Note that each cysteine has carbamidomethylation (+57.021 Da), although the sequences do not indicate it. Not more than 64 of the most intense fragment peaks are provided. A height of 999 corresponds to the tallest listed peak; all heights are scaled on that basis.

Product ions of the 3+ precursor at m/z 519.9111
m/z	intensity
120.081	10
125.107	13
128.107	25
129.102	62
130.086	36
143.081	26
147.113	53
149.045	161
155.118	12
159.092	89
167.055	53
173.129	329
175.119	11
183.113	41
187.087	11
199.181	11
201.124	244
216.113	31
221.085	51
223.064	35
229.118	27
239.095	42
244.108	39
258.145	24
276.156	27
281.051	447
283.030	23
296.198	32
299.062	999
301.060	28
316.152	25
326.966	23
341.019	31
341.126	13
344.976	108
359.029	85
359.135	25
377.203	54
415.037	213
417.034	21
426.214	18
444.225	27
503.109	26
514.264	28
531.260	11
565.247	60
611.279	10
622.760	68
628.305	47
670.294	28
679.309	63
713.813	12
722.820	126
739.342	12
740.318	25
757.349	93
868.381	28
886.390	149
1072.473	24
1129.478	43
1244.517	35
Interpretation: ISLDGWEENHTEK (99%)
PTMs: none
Calculated monoisotopic mass: 1556.7107 Da
Error: +0.5 ppm
Bond coverage: 12 of 12
Precursor neutral mass: 1556.711 Da
Order not fixed by the main ion series: none
Fragment matches: 129.102 y_1-H2O, 130.086 y_1-NH3, 147.113 y_1, 159.092 immonium W, 173.129 a_2, 183.113 b_2-H2O, 201.124 b_2, 258.145 y_2-H2O, 276.156 y_2, 296.198 b_3-H2O, 316.152 int SLD, 359.135 int DGW, 377.203 y_3, 514.264 y_4, 565.247 y_9^2+, 611.279 y_5-NH3, 622.760 y_10^2+, 628.305 y_5, 670.294 y_11-H2O^2+, 679.309 y_11^2+, 713.813 y_12-H2O^2+, 722.820 y_12^2+, 739.342 y_6-H2O, 740.318 y_6-NH3, 757.349 y_6, 868.381 y_7-H2O, 886.390 y_7, 1072.473 y_8, 1244.517 y_10

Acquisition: organism=Homo sapiens. These are HCD spectra.